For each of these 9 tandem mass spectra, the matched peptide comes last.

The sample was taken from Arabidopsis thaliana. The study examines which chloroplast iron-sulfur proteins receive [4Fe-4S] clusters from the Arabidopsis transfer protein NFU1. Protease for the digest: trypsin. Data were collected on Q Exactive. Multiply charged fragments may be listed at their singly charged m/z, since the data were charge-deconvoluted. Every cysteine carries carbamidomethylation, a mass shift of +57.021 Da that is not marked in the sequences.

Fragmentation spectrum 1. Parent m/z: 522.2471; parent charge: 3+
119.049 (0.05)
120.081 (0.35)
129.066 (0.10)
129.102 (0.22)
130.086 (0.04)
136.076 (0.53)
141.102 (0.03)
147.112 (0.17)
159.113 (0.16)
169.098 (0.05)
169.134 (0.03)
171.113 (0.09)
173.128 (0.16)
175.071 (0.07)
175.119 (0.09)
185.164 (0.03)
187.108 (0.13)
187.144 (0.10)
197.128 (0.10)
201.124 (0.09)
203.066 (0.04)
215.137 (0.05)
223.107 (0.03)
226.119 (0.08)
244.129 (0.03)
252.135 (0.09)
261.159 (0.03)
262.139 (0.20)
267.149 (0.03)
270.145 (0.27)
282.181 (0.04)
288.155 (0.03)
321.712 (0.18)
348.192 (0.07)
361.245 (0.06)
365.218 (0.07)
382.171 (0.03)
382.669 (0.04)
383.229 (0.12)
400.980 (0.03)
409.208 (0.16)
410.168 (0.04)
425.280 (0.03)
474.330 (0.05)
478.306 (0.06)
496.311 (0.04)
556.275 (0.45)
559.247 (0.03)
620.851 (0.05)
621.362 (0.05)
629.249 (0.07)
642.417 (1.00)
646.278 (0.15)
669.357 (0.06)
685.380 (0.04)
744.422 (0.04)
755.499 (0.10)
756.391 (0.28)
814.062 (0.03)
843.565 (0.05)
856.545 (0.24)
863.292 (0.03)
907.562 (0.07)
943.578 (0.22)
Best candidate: DSNKNSYSIFFDK
How sure: 0.99
Peaks accounted for: imm(F) at 120.081, y1-H2O at 129.102, y1-NH3 at 130.086, imm(Y) at 136.076, y1 at 147.112, a2 at 175.071, b2 at 203.066, b4++ at 223.107, y2-H2O at 244.129, y2 at 262.139, internal-SIF at 348.192, y3 at 409.208, internal-FFD at 410.168, y4 at 556.275, b5 at 559.247, b6-NH3 at 629.249, b6 at 646.278, y5 at 669.357, y6 at 756.391

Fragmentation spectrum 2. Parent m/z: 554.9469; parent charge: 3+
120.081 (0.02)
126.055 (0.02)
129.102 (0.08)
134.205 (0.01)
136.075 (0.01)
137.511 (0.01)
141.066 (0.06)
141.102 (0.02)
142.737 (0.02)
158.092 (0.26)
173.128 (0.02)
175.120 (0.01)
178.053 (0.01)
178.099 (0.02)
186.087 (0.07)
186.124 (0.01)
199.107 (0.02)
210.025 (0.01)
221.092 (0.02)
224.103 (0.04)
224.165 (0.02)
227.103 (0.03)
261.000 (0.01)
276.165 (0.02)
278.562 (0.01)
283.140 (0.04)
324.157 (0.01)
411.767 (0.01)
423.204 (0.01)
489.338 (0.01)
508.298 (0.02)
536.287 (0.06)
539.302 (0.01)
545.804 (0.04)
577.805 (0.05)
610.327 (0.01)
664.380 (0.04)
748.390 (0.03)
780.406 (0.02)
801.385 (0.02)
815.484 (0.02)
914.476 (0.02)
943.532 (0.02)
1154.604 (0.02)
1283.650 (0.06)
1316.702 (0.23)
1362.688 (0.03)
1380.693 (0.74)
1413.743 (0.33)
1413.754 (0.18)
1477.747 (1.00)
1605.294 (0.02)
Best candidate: NAPPEFQNTKLM[Oxidation]TR
How sure: 0.99
Peaks accounted for: imm(F) at 120.081, a2 at 158.092, y1 at 175.120, b2 at 186.087, internal-PE-CO at 199.107, internal-PE at 227.103, y2 at 276.165, b3 at 283.140, internal-PPE at 324.157, y3 at 423.204, y4 at 536.287, y9-CH4SO++ at 545.804, y9++ at 577.805, y5 at 664.380, y6-NH3 at 748.390, y8-CH4SO at 943.532, y9 at 1154.604, y10 at 1283.650, y11-CH4SO at 1316.702, y11-H2O at 1362.688, y11 at 1380.693, y12-CH4SO at 1413.754, y12 at 1477.747

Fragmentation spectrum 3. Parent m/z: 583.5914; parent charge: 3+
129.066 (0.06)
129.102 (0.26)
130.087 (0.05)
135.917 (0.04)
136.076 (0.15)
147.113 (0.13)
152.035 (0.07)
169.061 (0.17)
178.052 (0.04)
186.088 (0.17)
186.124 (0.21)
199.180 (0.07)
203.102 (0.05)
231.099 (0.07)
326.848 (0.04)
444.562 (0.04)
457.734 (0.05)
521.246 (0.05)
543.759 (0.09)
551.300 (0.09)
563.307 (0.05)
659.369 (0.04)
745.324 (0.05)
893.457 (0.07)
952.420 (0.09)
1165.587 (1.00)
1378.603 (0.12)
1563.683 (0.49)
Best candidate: GQGQYEGDRGYGGGGYK
How sure: 0.90
Peaks accounted for: y1-H2O at 129.102, y1-NH3 at 130.087, imm(Y) at 136.076, y1 at 147.113, b2-NH3 at 169.061, b2 at 186.088, y14-NH3++ at 745.324, y13 at 1378.603, y15 at 1563.683

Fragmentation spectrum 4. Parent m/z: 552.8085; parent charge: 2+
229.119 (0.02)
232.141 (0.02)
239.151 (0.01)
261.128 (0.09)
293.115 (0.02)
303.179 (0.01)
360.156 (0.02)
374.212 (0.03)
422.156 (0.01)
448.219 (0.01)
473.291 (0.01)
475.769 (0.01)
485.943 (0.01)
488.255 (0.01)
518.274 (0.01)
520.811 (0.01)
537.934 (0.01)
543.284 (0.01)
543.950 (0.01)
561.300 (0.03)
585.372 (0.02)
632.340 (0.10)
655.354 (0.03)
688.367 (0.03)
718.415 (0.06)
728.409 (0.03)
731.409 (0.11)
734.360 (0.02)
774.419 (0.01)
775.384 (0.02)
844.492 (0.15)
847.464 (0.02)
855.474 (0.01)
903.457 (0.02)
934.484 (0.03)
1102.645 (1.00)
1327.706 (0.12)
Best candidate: IM[Oxidation]IVAITDGR
How sure: 0.99
Peaks accounted for: y2 at 232.141, b2 at 261.128, b3 at 374.212, y4 at 448.219, precursor-CH4SO++ at 520.811, y5-H2O at 543.284, y5 at 561.300, y6 at 632.340, y7 at 731.409, y8 at 844.492, b8-H2O at 855.474

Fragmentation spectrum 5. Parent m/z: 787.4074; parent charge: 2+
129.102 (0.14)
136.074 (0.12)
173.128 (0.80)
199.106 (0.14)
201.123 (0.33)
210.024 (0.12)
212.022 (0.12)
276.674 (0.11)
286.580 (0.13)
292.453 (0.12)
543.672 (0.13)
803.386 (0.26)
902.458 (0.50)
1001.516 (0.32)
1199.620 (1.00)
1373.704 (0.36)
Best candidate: SISSPTVVEVDLGDR
How sure: 0.90
Peaks accounted for: a2 at 173.128, internal-PT at 199.106, b2 at 201.123, y7 at 803.386, y8 at 902.458, y9 at 1001.516, y11 at 1199.620, y13 at 1373.704

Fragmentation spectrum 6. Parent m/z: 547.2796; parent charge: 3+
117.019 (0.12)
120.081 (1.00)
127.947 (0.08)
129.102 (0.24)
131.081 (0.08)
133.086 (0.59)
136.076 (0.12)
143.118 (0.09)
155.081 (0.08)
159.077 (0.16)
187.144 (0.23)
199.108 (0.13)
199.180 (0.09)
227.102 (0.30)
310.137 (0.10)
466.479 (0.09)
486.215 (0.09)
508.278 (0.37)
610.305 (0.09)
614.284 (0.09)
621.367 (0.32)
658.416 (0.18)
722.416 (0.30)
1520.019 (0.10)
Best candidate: ASPETVADFTLTM[Oxidation]LK
How sure: 0.90
Peaks accounted for: imm(F) at 120.081, y1-H2O at 129.102, a2 at 131.081, b2 at 159.077, internal-PE-CO at 199.108, internal-PE at 227.102, b5 at 486.215, y4 at 508.278, y5 at 621.367, y6-CH4SO at 658.416, y6 at 722.416

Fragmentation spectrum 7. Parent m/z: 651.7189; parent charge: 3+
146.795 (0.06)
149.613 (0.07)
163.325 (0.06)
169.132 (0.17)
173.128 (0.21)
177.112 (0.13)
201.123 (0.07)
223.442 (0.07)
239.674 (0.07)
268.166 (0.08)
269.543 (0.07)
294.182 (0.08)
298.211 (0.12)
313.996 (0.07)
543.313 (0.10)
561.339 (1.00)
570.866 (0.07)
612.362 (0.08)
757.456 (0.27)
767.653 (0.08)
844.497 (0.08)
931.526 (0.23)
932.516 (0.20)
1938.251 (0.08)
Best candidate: LAILNSPLTVSSPVPGLFK
How sure: 0.90
Peaks accounted for: internal-TV-CO at 173.128, internal-TV at 201.123, internal-PGL at 268.166, y2 at 294.182, b3 at 298.211, y5 at 561.339, b6 at 612.362, y7 at 757.456, y8 at 844.497, y9 at 931.526

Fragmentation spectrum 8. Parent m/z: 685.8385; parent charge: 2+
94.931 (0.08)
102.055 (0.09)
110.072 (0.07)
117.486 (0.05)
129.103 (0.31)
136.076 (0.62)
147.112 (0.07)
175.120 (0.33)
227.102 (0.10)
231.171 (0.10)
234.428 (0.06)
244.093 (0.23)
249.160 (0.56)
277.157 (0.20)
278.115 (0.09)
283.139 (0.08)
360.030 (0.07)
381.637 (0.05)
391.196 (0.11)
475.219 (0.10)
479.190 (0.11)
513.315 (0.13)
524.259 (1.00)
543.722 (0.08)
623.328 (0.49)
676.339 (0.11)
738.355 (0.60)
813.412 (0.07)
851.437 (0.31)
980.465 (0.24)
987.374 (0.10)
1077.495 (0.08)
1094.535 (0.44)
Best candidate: LYNEIDVPHDR
How sure: 0.99
Peaks accounted for: imm(E) at 102.055, imm(H) at 110.072, imm(Y) at 136.076, y1 at 175.120, internal-NE at 244.093, a2 at 249.160, b2 at 277.157, internal-YN at 278.115, b3 at 391.196, y4 at 524.259, y5 at 623.328, y6 at 738.355, y7 at 851.437, y9-NH3 at 1077.495, y9 at 1094.535

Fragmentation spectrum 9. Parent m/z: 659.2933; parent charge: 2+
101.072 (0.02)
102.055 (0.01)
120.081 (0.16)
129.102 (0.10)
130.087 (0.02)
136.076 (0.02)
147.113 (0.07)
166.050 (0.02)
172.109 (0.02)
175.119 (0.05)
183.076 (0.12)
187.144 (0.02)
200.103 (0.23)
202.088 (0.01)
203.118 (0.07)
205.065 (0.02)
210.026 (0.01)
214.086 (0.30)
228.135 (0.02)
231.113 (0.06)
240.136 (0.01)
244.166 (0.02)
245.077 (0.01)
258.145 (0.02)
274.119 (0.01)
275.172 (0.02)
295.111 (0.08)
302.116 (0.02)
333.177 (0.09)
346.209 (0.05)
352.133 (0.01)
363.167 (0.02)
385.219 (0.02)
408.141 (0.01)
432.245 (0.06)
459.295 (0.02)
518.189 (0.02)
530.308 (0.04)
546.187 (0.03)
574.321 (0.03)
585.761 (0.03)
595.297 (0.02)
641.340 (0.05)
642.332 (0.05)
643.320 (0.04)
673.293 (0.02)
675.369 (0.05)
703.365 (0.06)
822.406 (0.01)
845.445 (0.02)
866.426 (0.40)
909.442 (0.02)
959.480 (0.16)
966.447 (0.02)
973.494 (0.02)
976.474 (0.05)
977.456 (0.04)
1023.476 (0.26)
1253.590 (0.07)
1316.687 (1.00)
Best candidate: FM[Oxidation]GGSM[Oxidation]GSVVGEK
How sure: 0.99
Peaks accounted for: imm(E) at 102.055, imm(F) at 120.081, y1-H2O at 129.102, y1-NH3 at 130.087, y1 at 147.113, b2-CH4SO at 231.113, y2-H2O at 258.145, b2 at 295.111, y3 at 333.177, b3 at 352.133, y4 at 432.245, y12++ at 585.761, y7 at 675.369, y8 at 822.406, y9 at 909.442, y11-CH4SO at 959.480, y10 at 966.447, y11 at 1023.476